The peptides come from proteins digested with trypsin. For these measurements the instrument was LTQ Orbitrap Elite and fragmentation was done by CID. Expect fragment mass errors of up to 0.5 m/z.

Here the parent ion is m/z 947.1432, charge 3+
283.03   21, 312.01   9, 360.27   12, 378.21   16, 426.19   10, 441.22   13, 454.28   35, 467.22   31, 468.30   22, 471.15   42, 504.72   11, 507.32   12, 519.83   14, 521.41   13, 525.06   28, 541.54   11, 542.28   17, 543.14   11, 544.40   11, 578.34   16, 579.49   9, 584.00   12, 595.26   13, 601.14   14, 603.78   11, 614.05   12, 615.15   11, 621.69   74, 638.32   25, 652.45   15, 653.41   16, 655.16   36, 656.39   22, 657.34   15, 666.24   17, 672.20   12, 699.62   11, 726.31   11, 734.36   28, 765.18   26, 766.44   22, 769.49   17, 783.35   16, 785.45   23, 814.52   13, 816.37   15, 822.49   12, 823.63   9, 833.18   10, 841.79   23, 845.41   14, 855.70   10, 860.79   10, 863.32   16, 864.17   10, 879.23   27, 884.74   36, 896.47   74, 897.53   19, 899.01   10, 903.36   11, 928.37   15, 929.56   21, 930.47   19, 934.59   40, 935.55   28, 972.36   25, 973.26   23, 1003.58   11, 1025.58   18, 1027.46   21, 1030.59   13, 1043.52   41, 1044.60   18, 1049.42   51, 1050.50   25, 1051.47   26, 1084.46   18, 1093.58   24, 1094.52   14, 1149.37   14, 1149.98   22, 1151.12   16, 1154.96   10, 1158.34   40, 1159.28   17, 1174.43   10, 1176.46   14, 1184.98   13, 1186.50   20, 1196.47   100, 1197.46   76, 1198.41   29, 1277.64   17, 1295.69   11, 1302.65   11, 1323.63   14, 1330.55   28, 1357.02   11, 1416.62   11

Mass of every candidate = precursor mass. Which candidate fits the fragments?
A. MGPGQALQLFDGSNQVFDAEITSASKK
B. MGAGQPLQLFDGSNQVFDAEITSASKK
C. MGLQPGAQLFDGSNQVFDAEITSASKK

MGPGQALQLFDGSNQVFDAEITSASKK, candidate A. Matching b and y ions: 25 for A, 23 for B and 21 for C.

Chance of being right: 99%
Matched peaks: [(734.36, "y_7"), (863.32, "y_8"), (934.59, "y_9"), (1049.42, "y_10"), (1196.47, "y_11"), (1295.69, "y_12"), (769.49, "y_14^2"), (899.01, "y_17^2"), (972.36, "y_18^2"), (1184.98, "y_22^2"), (884.74, "y_25^3"), (471.15, "b_5"), (655.16, "b_7"), (783.35, "b_8"), (896.47, "b_9"), (1043.52, "b_10"), (1158.34, "b_11"), (1302.65, "b_13"), (1416.62, "b_14"), (822.49, "b_16^2"), (845.41, "y_8-H2O"), (542.28, "b_6 or y_15^3"), (1277.64, "y_24^2 or y_12-H2O"), (864.17, "y_8 iso1"), (897.53, "b_9 iso1"), (935.55, "y_9 iso1"), (1044.60, "b_10 iso1"), (1050.50, "y_10 iso1"), (1159.28, "b_11 iso1"), (1197.46, "y_11 iso1")]